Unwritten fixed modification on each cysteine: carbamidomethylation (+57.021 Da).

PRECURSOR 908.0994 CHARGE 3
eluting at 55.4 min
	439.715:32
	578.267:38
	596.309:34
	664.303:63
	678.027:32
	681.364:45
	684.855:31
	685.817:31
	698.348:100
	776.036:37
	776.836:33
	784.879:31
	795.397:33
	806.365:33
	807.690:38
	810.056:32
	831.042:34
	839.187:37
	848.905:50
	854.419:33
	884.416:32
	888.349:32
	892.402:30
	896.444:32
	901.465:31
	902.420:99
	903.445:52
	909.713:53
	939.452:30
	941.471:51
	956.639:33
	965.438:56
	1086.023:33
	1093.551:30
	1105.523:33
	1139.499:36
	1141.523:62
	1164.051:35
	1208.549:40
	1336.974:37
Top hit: N[Deamidated]GKPDHDIYLLQWDSSGFSDSIAR
Posterior probability: 70%
Also possible: something else (30%)
Measured neutral mass: 2721.276 Da
Identified fragments:
m/z 795.397: y7
m/z 939.452: y9
m/z 1141.523: y11
m/z 664.303: y12^2
m/z 784.879: y14^2
m/z 1105.523: y19^2
m/z 698.348: b12^2
m/z 848.905: b14^2
m/z 892.402: b15^2
m/z 902.420: precursor-17^3

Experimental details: Species sampled: Candidatus Lokiarchaeum ossiferum. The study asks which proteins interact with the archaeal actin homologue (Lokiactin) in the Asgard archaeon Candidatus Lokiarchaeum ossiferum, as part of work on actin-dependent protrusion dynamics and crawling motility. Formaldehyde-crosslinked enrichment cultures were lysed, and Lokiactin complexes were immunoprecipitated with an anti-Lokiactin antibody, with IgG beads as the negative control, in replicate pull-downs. Mild formaldehyde crosslinking, detergent lysis, anti-Lokiactin or IgG magnetic-bead IP; on-bead LysC/trypsin digestion, C18 StageTips; nanoLC (Aurora C18, 60 min gradient) on timsTOF HT in DDA-PASEF mode; FragPipe label-free quantification. The sample: material: formaldehyde-crosslinked cell lysate; treatment: anti-Lokiactin antibody pull-down; extract: immunoprecipitation, on-bead digest. The digesting enzyme was trypsin. The peptides were measured on timsTOF HT.